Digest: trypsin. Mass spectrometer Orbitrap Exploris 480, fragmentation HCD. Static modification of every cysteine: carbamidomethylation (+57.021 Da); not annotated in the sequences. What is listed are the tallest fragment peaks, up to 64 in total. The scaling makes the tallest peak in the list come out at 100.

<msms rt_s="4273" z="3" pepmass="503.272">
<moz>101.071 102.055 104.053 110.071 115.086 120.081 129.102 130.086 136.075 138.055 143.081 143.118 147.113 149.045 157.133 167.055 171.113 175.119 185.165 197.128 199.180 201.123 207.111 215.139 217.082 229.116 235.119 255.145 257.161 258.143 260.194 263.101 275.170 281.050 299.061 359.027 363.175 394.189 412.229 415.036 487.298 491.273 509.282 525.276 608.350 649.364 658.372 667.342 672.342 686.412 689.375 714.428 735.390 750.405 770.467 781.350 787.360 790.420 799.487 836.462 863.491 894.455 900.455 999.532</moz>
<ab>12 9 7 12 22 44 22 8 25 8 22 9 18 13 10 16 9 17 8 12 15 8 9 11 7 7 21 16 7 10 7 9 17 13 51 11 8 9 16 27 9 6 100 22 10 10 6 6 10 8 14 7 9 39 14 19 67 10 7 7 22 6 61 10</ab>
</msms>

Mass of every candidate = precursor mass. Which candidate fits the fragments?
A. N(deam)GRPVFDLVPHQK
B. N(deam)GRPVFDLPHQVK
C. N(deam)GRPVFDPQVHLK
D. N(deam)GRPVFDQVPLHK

A - N(deam)GRPVFDLVPHQK. b and y ions matched in the spectrum: 12 for A, 8 for B, 7 for C and 6 for D.

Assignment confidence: confident
Explained peaks: imm. Q (101.071), imm. H (110.071), imm. F (120.081), y1-H2O (129.102), y1-NH3 (130.086), y1 (147.113), int(PV) (197.128), int(DL-CO) (201.123), int(DL) (229.116), int(PH) (235.119), y4++ (255.145), y2-H2O (257.161), y2-NH3 (258.143), int(FD) (263.101), y2 (275.170), int(PHQ) (363.175), b7++ (394.189), y3 (412.229), y4-H2O (491.273), y4 (509.282), b5 (525.276), y5 (608.350), b6 (672.342), y7 (836.462), b8 (900.455), b9 (999.532)